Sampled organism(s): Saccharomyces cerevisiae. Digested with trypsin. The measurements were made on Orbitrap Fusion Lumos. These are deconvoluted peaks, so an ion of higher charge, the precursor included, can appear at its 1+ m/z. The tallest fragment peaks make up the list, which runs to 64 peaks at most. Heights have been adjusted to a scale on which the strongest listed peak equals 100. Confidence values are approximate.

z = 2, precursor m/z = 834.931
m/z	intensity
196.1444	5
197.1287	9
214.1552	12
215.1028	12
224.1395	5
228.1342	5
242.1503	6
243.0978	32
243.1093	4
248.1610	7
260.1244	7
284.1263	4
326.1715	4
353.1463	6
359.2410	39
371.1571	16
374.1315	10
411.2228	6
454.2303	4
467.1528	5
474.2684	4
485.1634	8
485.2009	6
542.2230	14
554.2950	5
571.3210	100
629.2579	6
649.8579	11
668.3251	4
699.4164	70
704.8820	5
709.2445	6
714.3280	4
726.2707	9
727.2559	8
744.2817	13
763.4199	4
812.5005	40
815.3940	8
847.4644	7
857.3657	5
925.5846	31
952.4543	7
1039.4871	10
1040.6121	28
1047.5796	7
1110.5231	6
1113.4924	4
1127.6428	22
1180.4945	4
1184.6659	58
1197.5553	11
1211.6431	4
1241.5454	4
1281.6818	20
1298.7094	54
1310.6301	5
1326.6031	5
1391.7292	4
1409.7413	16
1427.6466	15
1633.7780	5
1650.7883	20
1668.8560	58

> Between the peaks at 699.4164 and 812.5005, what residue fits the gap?
The gap amounts to 113.0841; the matching residue is leucine or isoleucine (L/I) at residue mass 113.0841.

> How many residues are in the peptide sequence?
It contains 15 residues.

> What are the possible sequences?
(+27.99)-DVQNGSDLIKPDAIR
Estimated confidence: fairly high, 90%

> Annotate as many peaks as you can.
y3 +AIR (359.2410) | y4 +D (474.2684) | y5 +P (571.3210) | y6 +K (699.4164) | y7 +I (812.5005) | y8 +L (925.5846) | y9 +D (1040.6121) | y10 +S (1127.6428) | y11 +G (1184.6659) | y12 +N (1298.7094) | y12²⁺ (649.8579) | y14²⁺ +VQ (763.4199) | b2 +(+27.99)-DV (243.0978) | b3 +Q (371.1571) | b4 +N (485.2009) | b5 +G (542.2230) | b6 +S (629.2579) | b7 +D (744.2817) | b8 +L (857.3657) | b12 (1310.6301) | y5-NH3 (554.2950) | y12-NH3 (1281.6818) | y13-NH3 (1409.7413) | y13-H2O²⁺ (704.8820) | b3-H2O (353.1463) | b7-H2O (726.2707) | b7-NH3 (727.2559) | a2 (215.1028) | precursor (1668.8560) | internal VQ (228.1342) | internal QN (243.1093) | internal PDA (284.1263) | internal NGSD (374.1315)

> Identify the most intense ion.
m/z 571.3210, ion y5, the last 5 residues (PDAIR), charge 1+.